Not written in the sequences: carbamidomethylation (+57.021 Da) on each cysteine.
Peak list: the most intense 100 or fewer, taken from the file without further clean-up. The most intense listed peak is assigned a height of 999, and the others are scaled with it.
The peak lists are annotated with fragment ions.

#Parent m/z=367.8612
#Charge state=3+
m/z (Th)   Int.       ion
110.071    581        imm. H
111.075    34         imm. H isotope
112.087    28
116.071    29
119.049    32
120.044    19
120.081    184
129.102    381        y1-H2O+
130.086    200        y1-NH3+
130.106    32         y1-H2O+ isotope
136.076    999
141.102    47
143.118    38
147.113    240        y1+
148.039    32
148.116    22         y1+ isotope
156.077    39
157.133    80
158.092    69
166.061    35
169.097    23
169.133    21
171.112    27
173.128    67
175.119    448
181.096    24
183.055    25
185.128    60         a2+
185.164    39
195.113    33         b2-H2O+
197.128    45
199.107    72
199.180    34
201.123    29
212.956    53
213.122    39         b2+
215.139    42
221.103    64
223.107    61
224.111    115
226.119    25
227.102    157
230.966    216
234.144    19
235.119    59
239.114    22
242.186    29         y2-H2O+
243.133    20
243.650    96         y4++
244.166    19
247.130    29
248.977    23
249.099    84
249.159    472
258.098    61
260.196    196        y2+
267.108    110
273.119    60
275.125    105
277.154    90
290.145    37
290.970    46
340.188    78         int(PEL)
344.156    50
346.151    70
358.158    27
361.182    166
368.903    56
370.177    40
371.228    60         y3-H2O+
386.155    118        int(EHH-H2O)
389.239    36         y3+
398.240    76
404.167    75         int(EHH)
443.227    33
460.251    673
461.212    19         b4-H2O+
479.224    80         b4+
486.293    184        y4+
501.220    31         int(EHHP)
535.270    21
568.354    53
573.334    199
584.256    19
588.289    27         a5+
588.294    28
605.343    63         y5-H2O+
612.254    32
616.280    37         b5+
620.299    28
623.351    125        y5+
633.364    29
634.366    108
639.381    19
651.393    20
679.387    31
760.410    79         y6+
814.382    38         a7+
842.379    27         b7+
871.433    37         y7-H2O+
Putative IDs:
1) (+27.99)-ALEHHPELK (0.80)
Measured neutral mass: 1100.562 Da

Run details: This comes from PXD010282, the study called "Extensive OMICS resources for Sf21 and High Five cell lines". The study's record names Spodoptera frugiperda and Trichoplusia ni. Recorded for this sample: strain: Sf21; material: cells; extract: tryptic peptides, high pH reversed-phase prefractionated; method: MaxQuant Andromeda peak list, HCD FTMS. The peptides come from proteins digested with trypsin. Charge deconvolution was applied to those fragments whose charge was readable.